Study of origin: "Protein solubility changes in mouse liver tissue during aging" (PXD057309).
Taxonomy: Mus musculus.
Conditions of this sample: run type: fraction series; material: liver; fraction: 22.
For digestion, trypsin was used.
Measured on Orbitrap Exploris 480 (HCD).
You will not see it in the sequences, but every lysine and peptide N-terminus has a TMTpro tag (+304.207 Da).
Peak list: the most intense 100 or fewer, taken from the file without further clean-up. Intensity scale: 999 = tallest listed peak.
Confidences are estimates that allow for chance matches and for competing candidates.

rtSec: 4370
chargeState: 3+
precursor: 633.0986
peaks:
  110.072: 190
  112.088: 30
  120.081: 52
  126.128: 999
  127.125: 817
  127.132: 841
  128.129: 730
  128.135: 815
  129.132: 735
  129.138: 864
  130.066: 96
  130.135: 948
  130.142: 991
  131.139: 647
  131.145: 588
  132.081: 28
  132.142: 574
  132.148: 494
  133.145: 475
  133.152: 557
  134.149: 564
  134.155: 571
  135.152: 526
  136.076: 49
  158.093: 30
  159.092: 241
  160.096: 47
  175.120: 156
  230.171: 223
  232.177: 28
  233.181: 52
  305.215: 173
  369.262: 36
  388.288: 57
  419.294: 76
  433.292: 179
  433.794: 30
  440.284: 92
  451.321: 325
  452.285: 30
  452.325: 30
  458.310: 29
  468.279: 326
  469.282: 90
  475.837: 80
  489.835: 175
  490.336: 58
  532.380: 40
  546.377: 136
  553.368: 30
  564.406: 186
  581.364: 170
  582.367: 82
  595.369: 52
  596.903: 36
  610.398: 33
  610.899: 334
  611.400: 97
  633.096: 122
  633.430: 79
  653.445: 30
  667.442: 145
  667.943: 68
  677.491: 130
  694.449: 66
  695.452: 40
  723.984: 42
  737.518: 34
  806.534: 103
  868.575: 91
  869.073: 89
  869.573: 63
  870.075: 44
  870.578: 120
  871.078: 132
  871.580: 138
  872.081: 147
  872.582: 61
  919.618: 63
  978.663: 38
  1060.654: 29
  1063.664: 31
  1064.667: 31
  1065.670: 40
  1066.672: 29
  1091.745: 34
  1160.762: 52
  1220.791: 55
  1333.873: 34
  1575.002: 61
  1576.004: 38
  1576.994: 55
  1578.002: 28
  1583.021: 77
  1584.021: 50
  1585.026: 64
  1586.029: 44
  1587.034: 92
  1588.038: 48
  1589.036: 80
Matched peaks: 126.128 -> tag reporter, 127.125 -> tag reporter, 127.132 -> tag reporter, 128.129 -> tag reporter, 128.135 -> tag reporter, 129.132 -> tag reporter, 129.138 -> tag reporter, 130.135 -> tag reporter, 130.142 -> tag reporter, 131.139 -> tag reporter, 131.145 -> tag reporter, 132.142 -> tag reporter, 132.148 -> tag reporter, 133.145 -> tag reporter, 133.152 -> tag reporter, 134.149 -> tag reporter, 134.155 -> tag reporter, 135.152 -> tag reporter, 305.215 -> intact tag, 369.262 -> b1^2+, 433.292 -> b3^2+, 433.794 -> b3^2+ M+1, 451.321 -> y1, 452.325 -> y1 M+1, 489.835 -> b4^2+, 490.336 -> b4^2+ M+1, 546.377 -> b5^2+, 564.406 -> y2, 610.899 -> b6^2+, 611.400 -> b6^2+ M+1, 633.096 -> prec^3+, 633.430 -> prec^3+ M+1, 667.442 -> b7^2+, 667.943 -> b7^2+ M+1, 677.491 -> y3, 723.984 -> b8^2+, 737.518 -> b1, 806.534 -> y4, 919.618 -> y5, 978.663 -> b4, 1091.745 -> b5, 1160.762 -> y8, 1220.791 -> b6, 1333.873 -> b7
Assignment: KGALLELLK
Probability: 99%
Mods: only the fixed ones
Molecular formula: C70[13C]21H160N14[15N]6O21
Mass error: +7.7 ppm
Share of listed intensity explained: 78%
Cleavages seen: 7 of 8
Precursor neutral mass: 1896.274 Da